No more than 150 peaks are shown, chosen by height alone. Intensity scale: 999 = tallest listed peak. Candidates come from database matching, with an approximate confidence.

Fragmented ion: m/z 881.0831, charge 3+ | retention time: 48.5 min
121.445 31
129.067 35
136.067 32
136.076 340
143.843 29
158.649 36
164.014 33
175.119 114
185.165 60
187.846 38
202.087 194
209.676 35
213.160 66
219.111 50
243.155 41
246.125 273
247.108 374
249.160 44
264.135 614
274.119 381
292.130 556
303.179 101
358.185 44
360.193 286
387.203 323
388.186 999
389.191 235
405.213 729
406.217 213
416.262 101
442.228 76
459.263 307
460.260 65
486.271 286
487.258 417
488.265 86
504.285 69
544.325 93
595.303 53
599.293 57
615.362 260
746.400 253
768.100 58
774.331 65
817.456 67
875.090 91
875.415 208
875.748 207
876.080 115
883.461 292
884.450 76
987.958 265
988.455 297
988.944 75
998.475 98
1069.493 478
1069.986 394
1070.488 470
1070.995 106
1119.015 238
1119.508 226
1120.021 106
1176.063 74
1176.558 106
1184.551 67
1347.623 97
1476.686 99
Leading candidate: QYLVYNGDLVEYDADHMAQLQR
Reliability: confident
Chemical formula: C116H173N31O38S | Intensity explained: 78% | Protein match: Exocyst complex component 8 (EXOC8, Q8IYI6) | Taxon: Homo sapiens | Neutral mass: 2640.227 Da
Explained peaks: y1 = 175.119, y2 = 303.179, y3 = 416.262, y4 = 544.325, y5 = 615.362, y6 = 746.400, y7 = 883.461, y7^2 = 442.228, y8 = 998.475, y10 = 1184.551, y11 = 1347.623, y17^2 = 987.958, y18^2 = 1069.493, y19^2 = 1119.015, b2 = 292.130, b3 = 405.213, b4 = 504.285, b2-18 = 274.119, b3-18 = 387.203, b3-17 = 388.186, b4-18 = 486.271, b4-17 = 487.258, a2 = 264.135, p-18^3 = 875.090, p-17^3 = 875.415, internal LV-28 = 185.165, internal LV = 213.160, imm. Y = 136.076, b3-17 isotope = 389.191, b3 isotope = 406.217, b4-17 isotope = 488.265, p-17^3 isotope = 875.748, p-17^3 2nd isotope = 876.080, y17^2 isotope = 988.455, y18^2 isotope = 1069.986, y18^2 2nd isotope = 1070.488, y18^2 3rd isotope = 1070.995, y19^2 isotope = 1119.508

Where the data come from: The biological source of the sample is Homo sapiens. Dissociation method: HCD.